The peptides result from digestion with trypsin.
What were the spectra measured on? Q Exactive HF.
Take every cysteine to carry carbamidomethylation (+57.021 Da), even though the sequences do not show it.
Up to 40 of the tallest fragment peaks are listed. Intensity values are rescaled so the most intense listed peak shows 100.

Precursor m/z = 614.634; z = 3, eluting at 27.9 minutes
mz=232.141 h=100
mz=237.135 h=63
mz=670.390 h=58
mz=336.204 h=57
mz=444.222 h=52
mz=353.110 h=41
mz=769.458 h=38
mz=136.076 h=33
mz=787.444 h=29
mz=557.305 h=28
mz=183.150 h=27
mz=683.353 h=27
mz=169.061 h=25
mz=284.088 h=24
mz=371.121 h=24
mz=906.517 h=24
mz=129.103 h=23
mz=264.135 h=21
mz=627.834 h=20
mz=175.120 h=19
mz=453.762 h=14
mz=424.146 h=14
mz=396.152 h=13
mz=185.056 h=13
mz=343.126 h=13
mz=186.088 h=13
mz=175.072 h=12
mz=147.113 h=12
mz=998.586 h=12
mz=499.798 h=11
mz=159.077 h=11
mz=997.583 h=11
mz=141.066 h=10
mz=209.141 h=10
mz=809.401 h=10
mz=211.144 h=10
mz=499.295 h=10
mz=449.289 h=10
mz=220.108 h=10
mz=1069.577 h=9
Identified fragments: 136.076 (Imm-Y) | 159.077 (a2) | 169.061 (b2-H2O) | 175.120 (y1) | 183.150 (internal LP-CO) | 186.088 (internal QG) | 209.141 (internal HV-CO) | 211.144 (internal LP) | 232.141 (y2) | 237.135 (internal HV) | 284.088 (b3-H2O) | 371.121 (b4-H2O) | 444.222 (y4) | 453.762 (y8++) | 557.305 (y5) | 627.834 (y11++) | 670.390 (y6) | 683.353 (y12-NH3++) | 769.458 (y7) | 906.517 (y8) | 1069.577 (y9)
Interpretation: EGDSAQGQYHVLLPDGR (confidence 0.99)
PTMs: none | Intensity explained: 65% | Bond coverage: 9 of 16 | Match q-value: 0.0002 | Observed mass: 1840.880 Da | Residues the ladder does not order: E1-Q6, G7-Q8, P14-D15